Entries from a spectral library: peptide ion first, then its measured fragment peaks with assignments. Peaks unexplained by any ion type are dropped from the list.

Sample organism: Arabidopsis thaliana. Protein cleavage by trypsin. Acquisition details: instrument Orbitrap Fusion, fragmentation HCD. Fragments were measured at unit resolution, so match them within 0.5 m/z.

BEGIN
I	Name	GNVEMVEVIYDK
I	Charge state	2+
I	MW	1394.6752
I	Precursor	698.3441
mz|height|label
243.2|29|a3
254.1|12|b3-NH3
262.1|40|y2
271.1|44|b3
372.2|10|a4
383.3|24|b4-NH3
400.3|19|b4
425.2|87|y3
426.2|22|y3 isotope
531.2|11|b5
538.3|60|y4
539.3|18|y4 isotope
637.4|32|y5
638.2|13|y5 isotope
689.3|10|parent-H2O++
748.3|10|y6-H2O
766.4|56|y6
767.3|24|y6 isotope
865.4|89|y7
866.4|33|y7 isotope
996.5|100|y8
997.6|46|y8 isotope
1125.6|96|y9
1126.5|42|y9 isotope
1224.7|19|y10
1225.6|10|y10 isotope
END
Confidence in the match: 99%

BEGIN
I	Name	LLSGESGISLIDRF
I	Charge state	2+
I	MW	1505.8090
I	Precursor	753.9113
mz|height|label
227.1|38|b2
314.2|7|b3
322.2|14|y2
353.2|4|b4-H2O
437.3|16|y3
438.2|5|y3 isotope
482.4|5|b5-H2O
500.3|7|b5
550.3|20|y4
626.2|3|b7-H2O
663.4|15|y5
745.1|9|parent-H2O++
750.4|53|y6
751.3|14|y6 isotope
757.4|3|b8
863.5|14|y7
864.5|6|y7 isotope
920.5|48|y8
921.5|17|y8 isotope
1007.6|58|y9
1008.7|38|y9 isotope
1136.6|11|y10
1137.5|5|y10 isotope
1193.6|33|y11
1194.7|22|y11 isotope
1262.6|8|y12-H2O
1280.7|100|y12
1281.6|62|y12 isotope
END
Confidence in the match: 99%

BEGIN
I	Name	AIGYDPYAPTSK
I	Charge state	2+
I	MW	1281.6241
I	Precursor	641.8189
mz|height|label
234.1|6|y2
242.1|26|b3
335.1|5|y3
377.1|9|a4
382.5|17|y7++
414.2|13|y4-H2O
415.4|3|y4-H2O isotope
432.2|87|y4
433.3|20|y4 isotope
503.3|24|y5
520.2|4|b5
666.4|10|y6
763.4|100|y7
764.5|39|y7 isotope
878.4|27|y8
879.4|14|y8 isotope
1041.4|10|y9
1042.5|6|y9 isotope
1080.5|3|y10-H2O
1098.5|56|y10
1099.5|39|y10 isotope
END
Confidence in the match: 99%

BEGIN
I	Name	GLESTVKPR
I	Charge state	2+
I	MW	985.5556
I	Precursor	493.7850
mz|height|label
255.2|5|y2-NH3
272.2|35|y2 or a3
300.2|14|b3
300.8|10|y5++
344.3|29|y6++
383.3|4|y3-NH3
400.3|36|y3
401.4|11|y3 isotope
408.9|39|y7++
465.3|9|y8++
484.7|13|parent-H2O++
499.4|39|y4
500.4|9|y4 isotope
600.4|37|y5
601.4|19|y5 isotope
687.5|100|y6
688.4|40|y6 isotope
798.4|19|y7-H2O
816.5|92|y7
817.4|44|y7 isotope
END
Confidence in the match: 99%

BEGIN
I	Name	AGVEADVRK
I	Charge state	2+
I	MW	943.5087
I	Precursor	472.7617
mz|height|label
228.1|16|b3
294.8|3|y5++
303.2|5|y2
329.2|4|a4
350.4|24|y6-H2O++
357.2|5|b4
359.3|14|y6++
385.3|3|y3-NH3
402.3|60|y3
403.4|14|y3 isotope
408.9|16|y7++
428.3|2|b5
437.2|13|y8++
463.8|3|parent-H2O++
517.3|20|y4
571.3|8|y5-NH3
572.4|2|y5-NH3 isotope
588.4|58|y5
699.4|13|y6-H2O
717.4|100|y6
718.4|34|y6 isotope
816.5|11|y7
817.5|6|y7 isotope
873.5|8|y8
874.5|4|y8 isotope
END
Confidence in the match: 99%

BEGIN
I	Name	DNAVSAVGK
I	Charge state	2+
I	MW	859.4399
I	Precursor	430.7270
mz|height|label
202.1|24|a2
204.1|63|y2
213.0|29|b2-NH3
230.1|100|b2
284.0|11|b3-NH3
301.1|29|b3
303.2|29|y3
461.2|77|y5
560.2|32|y6
631.5|45|y7
END
Confidence in the match: 99%